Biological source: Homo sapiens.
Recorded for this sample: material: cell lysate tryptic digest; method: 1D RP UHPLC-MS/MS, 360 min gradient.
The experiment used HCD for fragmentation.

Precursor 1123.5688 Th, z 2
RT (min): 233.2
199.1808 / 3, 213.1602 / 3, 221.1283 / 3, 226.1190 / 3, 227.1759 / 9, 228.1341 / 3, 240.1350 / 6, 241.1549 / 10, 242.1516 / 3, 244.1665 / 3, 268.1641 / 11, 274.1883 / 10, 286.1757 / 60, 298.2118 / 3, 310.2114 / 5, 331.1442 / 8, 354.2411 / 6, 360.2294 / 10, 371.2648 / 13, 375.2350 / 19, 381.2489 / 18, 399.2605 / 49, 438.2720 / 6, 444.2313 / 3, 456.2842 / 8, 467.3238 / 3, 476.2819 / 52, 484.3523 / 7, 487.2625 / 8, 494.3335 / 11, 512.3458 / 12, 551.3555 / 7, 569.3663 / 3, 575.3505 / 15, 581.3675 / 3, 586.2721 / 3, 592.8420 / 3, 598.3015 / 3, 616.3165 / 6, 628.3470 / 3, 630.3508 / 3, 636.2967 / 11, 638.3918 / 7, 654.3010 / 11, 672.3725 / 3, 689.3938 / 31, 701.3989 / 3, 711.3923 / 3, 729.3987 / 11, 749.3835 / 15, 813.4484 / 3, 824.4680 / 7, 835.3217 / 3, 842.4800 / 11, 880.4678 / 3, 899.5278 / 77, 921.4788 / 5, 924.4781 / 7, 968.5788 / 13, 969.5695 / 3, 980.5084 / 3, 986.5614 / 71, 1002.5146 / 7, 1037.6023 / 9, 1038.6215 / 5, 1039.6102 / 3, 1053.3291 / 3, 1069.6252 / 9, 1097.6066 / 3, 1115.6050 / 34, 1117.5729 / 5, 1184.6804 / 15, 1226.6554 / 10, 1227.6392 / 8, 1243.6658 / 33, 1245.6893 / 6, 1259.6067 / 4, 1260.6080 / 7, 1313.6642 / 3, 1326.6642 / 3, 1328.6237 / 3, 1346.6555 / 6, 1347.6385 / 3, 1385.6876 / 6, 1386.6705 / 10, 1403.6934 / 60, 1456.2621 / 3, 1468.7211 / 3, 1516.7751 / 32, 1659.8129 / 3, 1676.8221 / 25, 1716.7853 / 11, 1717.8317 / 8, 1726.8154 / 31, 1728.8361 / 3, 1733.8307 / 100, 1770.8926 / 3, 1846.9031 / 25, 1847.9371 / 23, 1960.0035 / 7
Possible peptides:
* TALLLGC(cam)LC(cam)QESPINVTTVR as its M+1 isotope - probable
Molecular formula: C95H165N27O31S2
Calculated mass: 2244.1606 Da
Matched intensity: 72%
Cleavages seen: 15 of 19
Neutral mass: 2245.123 Da (M+1 peak)
Peak identities: 199.1808: internal-LL-CO, 227.1759: internal-LL, 228.1341: internal-IN, 268.1641: b3-H2O, 274.1883: y2, 286.1757: b3, 298.2118: internal-ALL, 331.1442: internal-LGC(cam), 371.2648: a4, 375.2350: y3, 381.2489: b4-H2O, 399.2605: b4, 476.2819: y4, 484.3523: a5, 494.3335: b5-H2O, 512.3458: b5, 551.3555: b6-H2O, 569.3663: b6, 575.3505: y5, 672.3725: y6-NH3, 689.3938: y6, 701.3989: a7, 711.3923: b7-H2O, 729.3987: b7, 824.4680: b8-H2O, 842.4800: b8, 899.5278: y8, 980.5084: y17++, 986.5614: y9, 1002.5146: b9, 1115.6050: y10, 1243.6658: y11, 1259.6067: b11, 1260.6080: b11 iso1, 1328.6237: b12-H2O, 1346.6555: b12, 1385.6876: y12-H2O, 1386.6705: y12-NH3, 1403.6934: y12, 1516.7751: y13, 1676.8221: y14, 1733.8307: y15, 1846.9031: y16, 1960.0035: y17